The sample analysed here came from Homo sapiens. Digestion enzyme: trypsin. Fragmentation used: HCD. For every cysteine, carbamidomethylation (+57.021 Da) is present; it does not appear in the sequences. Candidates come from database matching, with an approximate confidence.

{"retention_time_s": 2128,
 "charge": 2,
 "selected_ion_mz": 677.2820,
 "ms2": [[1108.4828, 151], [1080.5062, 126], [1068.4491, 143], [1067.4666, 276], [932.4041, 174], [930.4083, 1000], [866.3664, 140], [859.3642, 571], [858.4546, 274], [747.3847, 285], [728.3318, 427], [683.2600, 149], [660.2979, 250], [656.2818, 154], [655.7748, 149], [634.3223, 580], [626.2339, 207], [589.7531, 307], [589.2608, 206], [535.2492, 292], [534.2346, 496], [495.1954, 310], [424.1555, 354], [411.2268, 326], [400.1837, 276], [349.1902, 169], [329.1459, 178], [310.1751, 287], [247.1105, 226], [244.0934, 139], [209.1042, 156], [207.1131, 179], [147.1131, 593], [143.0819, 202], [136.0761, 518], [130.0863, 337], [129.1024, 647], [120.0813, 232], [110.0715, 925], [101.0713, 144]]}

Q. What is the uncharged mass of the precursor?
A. Result 1352.549 Da; calc: (m/z − 1.00728) × 2.

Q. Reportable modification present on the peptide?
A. Yes, record carbamylation on the N-terminus.

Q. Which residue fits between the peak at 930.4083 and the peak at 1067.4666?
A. The spacing comes out at 137.0583. That corresponds to histidine (H), residue mass 137.0589.

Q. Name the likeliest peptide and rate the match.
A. [Carbamyl]-DQHAMGMETYK (confident, 99%)

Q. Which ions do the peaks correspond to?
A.
mz,ion
147.1131,y1+
310.1751,y2+
411.2268,y3+
728.3318,y6+
859.3642,y7+
930.4083,y8+
1067.4666,y9+
534.2346,y9++
424.1555,b3+
495.1954,b4+
626.2339,b5+
683.2600,b6+
129.1024,y1-H2O+
130.0863,y1-NH3+
589.2608,y10-H2O++
589.7531,y10-NH3++
209.1042,int HA
101.0713,immonium Q
110.0715,immonium H
136.0761,immonium Y

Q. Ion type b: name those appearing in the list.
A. b3, b4, b5 and b6.

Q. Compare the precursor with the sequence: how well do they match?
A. The expected m/z is 677.2817, making the error +0.4 ppm.